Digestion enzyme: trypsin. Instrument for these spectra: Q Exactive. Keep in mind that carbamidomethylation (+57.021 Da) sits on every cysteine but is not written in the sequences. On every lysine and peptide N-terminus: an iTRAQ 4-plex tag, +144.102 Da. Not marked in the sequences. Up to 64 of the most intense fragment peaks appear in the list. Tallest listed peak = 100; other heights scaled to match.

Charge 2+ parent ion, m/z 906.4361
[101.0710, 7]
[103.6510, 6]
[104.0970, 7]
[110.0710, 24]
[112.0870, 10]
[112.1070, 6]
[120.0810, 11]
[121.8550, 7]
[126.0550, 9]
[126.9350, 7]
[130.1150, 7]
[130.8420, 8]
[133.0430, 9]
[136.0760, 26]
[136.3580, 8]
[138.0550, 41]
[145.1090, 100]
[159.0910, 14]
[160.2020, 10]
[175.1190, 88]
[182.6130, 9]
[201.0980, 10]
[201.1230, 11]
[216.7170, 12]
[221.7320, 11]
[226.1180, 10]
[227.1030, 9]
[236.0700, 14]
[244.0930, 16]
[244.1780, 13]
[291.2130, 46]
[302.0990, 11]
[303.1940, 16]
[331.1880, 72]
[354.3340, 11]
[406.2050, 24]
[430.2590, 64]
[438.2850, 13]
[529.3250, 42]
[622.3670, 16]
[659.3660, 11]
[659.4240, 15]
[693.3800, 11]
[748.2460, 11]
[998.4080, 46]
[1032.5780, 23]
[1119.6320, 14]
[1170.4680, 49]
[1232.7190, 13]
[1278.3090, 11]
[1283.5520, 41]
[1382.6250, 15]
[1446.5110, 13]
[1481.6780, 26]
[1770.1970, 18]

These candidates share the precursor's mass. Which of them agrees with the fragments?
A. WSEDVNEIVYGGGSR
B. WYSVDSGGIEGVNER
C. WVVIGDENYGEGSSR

C = WVVIGDENYGEGSSR. Count of matched b and y ions: 3 for A, 3 for B and 10 for C.

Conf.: 0.99
Annotation: 112.0870 -> imm. R-NH3 | 136.0760 -> imm. Y | 145.1090 -> intact tag | 159.0910 -> imm. W | 175.1190 -> y1 | 244.0930 -> int. EN | 302.0990 -> int. GDE | 303.1940 -> a1 | 331.1880 -> b1 | 406.2050 -> y4 | 430.2590 -> b2 | 529.3250 -> b3 | 998.4080 -> y9 | 1170.4680 -> y11 | 1283.5520 -> y12 | 1382.6250 -> y13 | 1481.6780 -> y14